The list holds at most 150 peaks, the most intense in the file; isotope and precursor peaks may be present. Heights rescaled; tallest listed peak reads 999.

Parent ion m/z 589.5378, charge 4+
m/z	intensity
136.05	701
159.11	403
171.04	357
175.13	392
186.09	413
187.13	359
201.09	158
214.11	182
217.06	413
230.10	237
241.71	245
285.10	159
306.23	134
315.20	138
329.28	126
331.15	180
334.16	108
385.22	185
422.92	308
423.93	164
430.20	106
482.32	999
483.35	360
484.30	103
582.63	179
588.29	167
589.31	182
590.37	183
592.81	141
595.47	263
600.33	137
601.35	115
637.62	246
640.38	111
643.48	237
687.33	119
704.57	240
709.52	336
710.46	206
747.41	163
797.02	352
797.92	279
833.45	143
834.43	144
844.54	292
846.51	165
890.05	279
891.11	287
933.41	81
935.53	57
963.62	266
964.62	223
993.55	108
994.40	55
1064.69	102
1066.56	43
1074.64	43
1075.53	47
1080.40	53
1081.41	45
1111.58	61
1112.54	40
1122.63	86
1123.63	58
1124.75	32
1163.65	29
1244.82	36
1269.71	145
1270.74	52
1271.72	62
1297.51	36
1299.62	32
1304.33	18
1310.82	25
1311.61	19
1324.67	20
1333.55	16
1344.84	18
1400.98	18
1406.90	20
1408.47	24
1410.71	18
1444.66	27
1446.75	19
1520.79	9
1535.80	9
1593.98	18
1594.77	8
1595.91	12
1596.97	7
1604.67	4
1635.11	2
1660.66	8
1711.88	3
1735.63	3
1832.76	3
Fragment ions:
ion	m/z
y1 +R	175.13
y3 +PL	385.22
y4 +P	482.32
y4^2+	241.71
y5 +L	595.47
y6 +N	709.52
y7 +H	846.51
y8 +F	993.55
y9 +E	1122.63
y10 +F	1269.71
y11 +H	1406.90
y12 +E	1535.80
y13^2+ +G	797.02
y14^2+ +W	890.05
y15^2+ +F	963.62
b2 +TD	217.06
b3 +N	331.15
b4 +V	430.20
immonium W	159.11
y4 13C	483.35
y8 13C	994.40
y9 13C	1123.63
y10 13C	1270.74
Call: TDNVFWGEHFEFHNLPPLR
Conf.: confident, 99%
PTMs: none
Calculated monoisotopic mass: 2354.1232 Da
Error: -0.5 ppm
Share of listed intensity explained: 39%
Cleavages seen: 16 of 18
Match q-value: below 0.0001
Measured neutral mass: 2354.122 Da
Stretches of unproven order: T1-D2, P17-L18

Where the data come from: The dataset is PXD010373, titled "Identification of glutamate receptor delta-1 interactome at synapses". Material from Mus musculus was analysed. The study maps proteins that bind the glutamate receptor delta-1 (GluD1) at developing synapses, to explain how it organises inhibitory synapses. GluD1 was immunoprecipitated from synaptic membrane fractions of postnatal day 15 mouse brains in three independent replicates, each compared with a control pull-down using total rabbit IgG. Sample conditions: strain: Swiss; material: brain synaptic membrane fraction; time: postnatal day 15; extract: immunoprecipitation, on-bead tryptic digest. Proteins were cut into peptides with trypsin. Spectra from Orbitrap Fusion Lumos, fragmentation method HCD. Fragment masses are of low resolution, good to about 0.5 m/z.